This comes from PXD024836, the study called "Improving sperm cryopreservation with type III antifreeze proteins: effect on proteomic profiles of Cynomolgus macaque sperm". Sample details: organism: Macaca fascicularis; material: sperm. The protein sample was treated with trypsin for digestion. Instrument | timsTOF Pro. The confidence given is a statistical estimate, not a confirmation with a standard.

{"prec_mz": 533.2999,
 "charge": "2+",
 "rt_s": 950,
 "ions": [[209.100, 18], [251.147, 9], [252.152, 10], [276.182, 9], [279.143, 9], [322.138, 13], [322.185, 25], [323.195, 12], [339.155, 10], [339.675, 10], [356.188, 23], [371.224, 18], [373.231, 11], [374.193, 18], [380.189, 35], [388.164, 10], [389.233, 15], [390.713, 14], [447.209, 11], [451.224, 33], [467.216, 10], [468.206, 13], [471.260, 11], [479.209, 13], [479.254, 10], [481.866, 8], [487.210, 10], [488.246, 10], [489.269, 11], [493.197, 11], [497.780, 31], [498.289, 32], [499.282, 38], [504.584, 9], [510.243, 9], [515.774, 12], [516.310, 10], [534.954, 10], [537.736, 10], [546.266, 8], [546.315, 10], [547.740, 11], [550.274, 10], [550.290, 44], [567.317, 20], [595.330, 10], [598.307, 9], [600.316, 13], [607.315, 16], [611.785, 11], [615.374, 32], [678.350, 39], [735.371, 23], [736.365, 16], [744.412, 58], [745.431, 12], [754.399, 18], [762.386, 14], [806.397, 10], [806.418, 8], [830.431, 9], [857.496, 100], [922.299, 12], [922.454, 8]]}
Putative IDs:
1. AHLEVQQLK	50%
2. AHIEVQQLK	50%
Peak assignments, taking the likeliest candidate: 857.496 y7, 744.412 y6, 550.290 b5, 678.350 b6, 499.282 y4-NH3, 380.189 internal HLE, 451.224 b4, 615.374 y5, 497.780 y8^2, 322.185 b3, 356.188 internal VQQ, 209.100 b2, 371.224 y3-NH3, 489.269 y8-NH3^2, 479.254 internal HLEV, 516.310 y4, 339.675 b6^2, 251.147 internal HL, 806.418 b7